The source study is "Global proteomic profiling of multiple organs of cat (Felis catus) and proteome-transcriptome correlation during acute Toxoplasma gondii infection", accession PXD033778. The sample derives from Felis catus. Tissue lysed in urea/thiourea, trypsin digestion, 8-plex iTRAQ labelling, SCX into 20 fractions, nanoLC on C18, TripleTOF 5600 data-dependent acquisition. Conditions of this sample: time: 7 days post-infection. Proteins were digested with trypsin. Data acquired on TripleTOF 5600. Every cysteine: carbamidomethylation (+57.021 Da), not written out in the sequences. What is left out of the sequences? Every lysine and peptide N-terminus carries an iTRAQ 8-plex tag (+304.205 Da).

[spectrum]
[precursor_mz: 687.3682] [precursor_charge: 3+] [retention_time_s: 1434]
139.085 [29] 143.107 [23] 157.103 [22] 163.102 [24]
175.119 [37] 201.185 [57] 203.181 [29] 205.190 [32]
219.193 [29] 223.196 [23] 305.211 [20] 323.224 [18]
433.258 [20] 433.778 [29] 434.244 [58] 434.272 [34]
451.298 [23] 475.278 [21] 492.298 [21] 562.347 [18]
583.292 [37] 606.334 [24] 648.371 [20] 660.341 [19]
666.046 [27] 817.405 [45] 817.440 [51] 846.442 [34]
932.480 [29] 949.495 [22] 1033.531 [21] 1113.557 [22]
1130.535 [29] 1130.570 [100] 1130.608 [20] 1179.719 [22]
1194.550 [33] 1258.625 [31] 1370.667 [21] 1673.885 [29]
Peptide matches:
#1 EKPTDM(ox)QNFGLR	very likely, 90%
Modified residues: oxidation on M6; Molecular formula: C75[13C]14H146N24[15N]2O27S; Calculated mass: 2059.0982 Da; Intensity explained: 14%; Backbone bonds with an ion: 4 of 11; Observed mass: 2059.083 Da
Marked peaks: y1 at 175.12, y4 at 492.30, y5 at 606.33, y10 at 1194.55, b2++ at 433.78, tag ion at 305.21